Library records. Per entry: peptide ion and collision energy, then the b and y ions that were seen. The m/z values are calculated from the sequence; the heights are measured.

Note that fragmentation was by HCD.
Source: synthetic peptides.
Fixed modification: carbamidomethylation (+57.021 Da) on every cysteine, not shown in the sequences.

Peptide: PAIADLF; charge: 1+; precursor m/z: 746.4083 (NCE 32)
169.097 -> 100 b2
468.245 -> 92 b5
282.181 -> 71 b3
353.218 -> 29 b4
581.329 -> 20 b6
279.170 -> 8 y2
166.086 -> 5 y1

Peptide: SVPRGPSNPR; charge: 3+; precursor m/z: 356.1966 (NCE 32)
440.741 -> 100 y8++
627.321 -> 19 y6
175.119 -> 14 y1
272.172 -> 9 y2
187.108 -> 6 b2
570.299 -> 5 y5
392.215 -> 2 y7++

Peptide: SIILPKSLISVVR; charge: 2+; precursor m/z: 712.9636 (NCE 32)
998.636 -> 100 y9
314.207 -> 58 b3
201.123 -> 45 b2
499.821 -> 31 y9++
773.488 -> 18 y7
556.364 -> 14 y10++
1111.720 -> 13 y10
901.583 -> 7 y8
612.906 -> 6 y11++
1224.804 -> 6 y11
175.119 -> 4 y1
427.292 -> 4 b4
451.295 -> 4 y8++
573.372 -> 4 y5
686.456 -> 4 y6
460.288 -> 3 y4

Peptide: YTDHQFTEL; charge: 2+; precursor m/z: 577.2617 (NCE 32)
132.102 -> 100 y1
645.263 -> 90 b5
792.331 -> 69 b6
893.379 -> 44 b7
1022.421 -> 36 b8
517.204 -> 33 b4
265.118 -> 15 b2
261.145 -> 10 y2
323.135 -> 8 b5++
447.193 -> 8 b7++
889.405 -> 7 y7
362.192 -> 6 y3
990.453 -> 6 y8

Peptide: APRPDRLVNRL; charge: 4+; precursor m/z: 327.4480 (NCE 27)
412.583 -> 100 y10+++
491.793 -> 8 y8++
385.753 -> 5 y6++
380.232 -> 4 y9+++
328.198 -> 2 y8+++
402.246 -> 2 y3
501.314 -> 2 y4
614.398 -> 1 y5

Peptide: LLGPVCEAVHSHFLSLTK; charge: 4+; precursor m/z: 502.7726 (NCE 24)
594.638 -> 100 y16+++
575.631 -> 24 y15+++
764.882 -> 21 y13++
227.175 -> 13 b2
632.333 -> 11 y17+++
814.417 -> 9 y14++
684.867 -> 6 y12++
620.346 -> 4 y11++
535.293 -> 3 y9++
543.280 -> 3 y14+++
284.197 -> 2 b3
448.277 -> 2 y4
510.257 -> 2 y13+++
584.827 -> 2 y10++
862.943 -> 2 y15++
891.454 -> 2 y16++
147.113 -> 1 y1
466.764 -> 1 y8++
561.361 -> 1 y5
708.429 -> 1 y6
932.520 -> 1 y8

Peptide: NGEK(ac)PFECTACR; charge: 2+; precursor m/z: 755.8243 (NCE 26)
1040.429 -> 100 y8
605.771 -> 19 y9++
471.220 -> 15 b4
520.718 -> 12 y8++
301.114 -> 11 b3
1210.534 -> 9 y9
667.265 -> 6 y5
796.308 -> 6 y6
172.072 -> 4 b2
943.376 -> 4 y7
507.234 -> 3 y4
175.119 -> 2 y1

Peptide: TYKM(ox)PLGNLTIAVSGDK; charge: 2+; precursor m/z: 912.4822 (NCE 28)
1284.716 -> 100 y13
540.249 -> 26 b4
780.427 -> 25 y15++
393.213 -> 24 b3
406.193 -> 18 y4
1074.579 -> 17 y11
576.299 -> 14 y6
1431.751 -> 14 y14
147.113 -> 9 y1
505.262 -> 9 y5
790.430 -> 9 y8
716.379 -> 8 y14++
319.161 -> 7 y3
1187.663 -> 7 y12
689.383 -> 6 y7
861.958 -> 6 y16++
262.140 -> 5 y2
642.862 -> 5 y13++
660.355 -> 4 b12++
1418.771 -> 4 b13
265.118 -> 3 b2
839.429 -> 3 b16++
1017.557 -> 3 y10

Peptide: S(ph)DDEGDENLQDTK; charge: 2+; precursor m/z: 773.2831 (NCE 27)
1019.464 -> 100 y9
363.187 -> 44 y3
1148.507 -> 41 y10
491.246 -> 37 y4
718.373 -> 35 y6
847.416 -> 31 y7
248.160 -> 30 y2
962.443 -> 25 y8
604.330 -> 22 y5
147.113 -> 10 y1
398.060 -> 9 b3
574.757 -> 9 y10++
632.270 -> 7 y11++
1263.534 -> 7 y11
527.102 -> 6 b4
283.033 -> 5 b2
1055.320 -> 3 b9
1183.379 -> 3 b10
510.236 -> 2 y9++
699.151 -> 1 b6
1378.560 -> 1 y12

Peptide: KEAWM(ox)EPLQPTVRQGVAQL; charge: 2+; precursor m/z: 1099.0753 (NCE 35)
1068.616 -> 100 y10
1406.811 -> 57 y13
329.182 -> 14 b3
791.339 -> 14 b6
1196.675 -> 14 y11
771.447 -> 13 y7
515.261 -> 10 b4
258.145 -> 7 b2
1309.759 -> 7 y12
971.563 -> 6 y9
1129.535 -> 6 b9
662.297 -> 5 b5
1535.854 -> 5 y14
1001.476 -> 4 b8
1033.528 -> 3 b18++
703.909 -> 2 y13++
791.906 -> 2 b13++
933.980 -> 2 b16++

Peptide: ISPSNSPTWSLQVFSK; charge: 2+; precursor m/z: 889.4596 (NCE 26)
789.402 -> 100 y14++
1192.636 -> 22 y10
832.918 -> 12 y15++
381.213 -> 7 y3
1279.668 -> 7 y11
808.456 -> 6 y7
234.145 -> 5 y2
147.113 -> 4 y1
608.340 -> 4 y5
480.282 -> 2 y4
586.283 -> 2 b6
994.536 -> 2 y8
1393.711 -> 2 y12
1480.743 -> 2 y13
201.123 -> 1 b2